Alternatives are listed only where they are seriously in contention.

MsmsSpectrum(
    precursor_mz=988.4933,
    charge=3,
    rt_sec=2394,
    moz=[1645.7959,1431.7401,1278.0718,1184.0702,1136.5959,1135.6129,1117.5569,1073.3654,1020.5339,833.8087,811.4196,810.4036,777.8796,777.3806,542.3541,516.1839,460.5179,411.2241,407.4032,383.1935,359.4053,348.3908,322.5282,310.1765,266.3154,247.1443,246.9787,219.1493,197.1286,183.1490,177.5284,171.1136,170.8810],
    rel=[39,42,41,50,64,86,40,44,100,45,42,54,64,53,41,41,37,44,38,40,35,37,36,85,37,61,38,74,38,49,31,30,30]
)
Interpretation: KLEEVYEDRYVEIYNPLGDLNTYK - 60%
Precursor neutral mass: 2962.458 Da
Peaks accounted for:
310.1765 → y2
383.1935 → internal PLGD
411.2241 → y3
777.3806 → b12++
777.8796 → b12++ isotope
810.4036 → y7
811.4196 → y14-NH3++
1020.5339 → y9
1117.5569 → y10-NH3

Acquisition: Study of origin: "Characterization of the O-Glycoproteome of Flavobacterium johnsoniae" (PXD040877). The sample was sourced from Flavobacterium johnsoniae UW101. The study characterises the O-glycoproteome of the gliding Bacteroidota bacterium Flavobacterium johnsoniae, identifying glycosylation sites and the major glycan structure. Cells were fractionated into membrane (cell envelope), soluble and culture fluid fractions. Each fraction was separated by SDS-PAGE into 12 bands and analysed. Sample details: strain: UW101; extract: SDS-PAGE gel bands, trypsin digest. Proteins were proteolysed with trypsin. Measured on Orbitrap Fusion Lumos.